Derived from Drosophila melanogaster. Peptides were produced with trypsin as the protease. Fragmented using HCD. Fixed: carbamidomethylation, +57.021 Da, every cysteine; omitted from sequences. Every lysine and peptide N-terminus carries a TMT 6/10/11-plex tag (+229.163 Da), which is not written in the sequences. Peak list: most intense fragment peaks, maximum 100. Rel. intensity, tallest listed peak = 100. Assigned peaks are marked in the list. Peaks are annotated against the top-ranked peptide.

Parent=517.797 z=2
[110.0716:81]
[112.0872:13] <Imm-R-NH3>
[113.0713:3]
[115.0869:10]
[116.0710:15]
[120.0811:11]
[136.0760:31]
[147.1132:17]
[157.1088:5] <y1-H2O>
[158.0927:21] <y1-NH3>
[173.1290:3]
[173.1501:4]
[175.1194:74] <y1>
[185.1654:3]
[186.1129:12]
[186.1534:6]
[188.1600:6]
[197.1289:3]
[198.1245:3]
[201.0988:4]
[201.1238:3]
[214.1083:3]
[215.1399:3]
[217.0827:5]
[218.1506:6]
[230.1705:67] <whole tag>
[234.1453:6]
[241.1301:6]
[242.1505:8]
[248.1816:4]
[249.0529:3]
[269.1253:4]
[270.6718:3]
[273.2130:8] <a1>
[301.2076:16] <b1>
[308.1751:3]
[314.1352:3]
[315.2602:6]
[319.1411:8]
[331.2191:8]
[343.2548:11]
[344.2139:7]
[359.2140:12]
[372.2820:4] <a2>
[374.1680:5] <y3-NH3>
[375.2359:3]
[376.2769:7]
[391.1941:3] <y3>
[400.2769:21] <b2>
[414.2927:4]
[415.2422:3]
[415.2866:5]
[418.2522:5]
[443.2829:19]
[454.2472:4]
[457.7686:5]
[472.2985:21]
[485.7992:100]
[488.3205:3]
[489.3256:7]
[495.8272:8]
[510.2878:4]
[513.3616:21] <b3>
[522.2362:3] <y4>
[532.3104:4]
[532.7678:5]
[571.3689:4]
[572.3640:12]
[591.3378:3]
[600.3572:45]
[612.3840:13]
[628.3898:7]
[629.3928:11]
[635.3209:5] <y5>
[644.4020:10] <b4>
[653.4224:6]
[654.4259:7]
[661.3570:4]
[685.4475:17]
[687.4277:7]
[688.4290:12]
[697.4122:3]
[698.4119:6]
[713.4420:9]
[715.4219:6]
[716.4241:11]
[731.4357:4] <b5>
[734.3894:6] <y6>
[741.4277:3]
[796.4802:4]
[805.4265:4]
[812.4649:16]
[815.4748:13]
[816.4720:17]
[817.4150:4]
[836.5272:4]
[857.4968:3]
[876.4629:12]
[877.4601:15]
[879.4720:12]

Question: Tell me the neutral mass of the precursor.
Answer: The m/z less the proton mass (1.00728), all multiplied by 2, is 1033.579 Da.

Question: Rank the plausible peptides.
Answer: AVIMSER (confidence 0.99)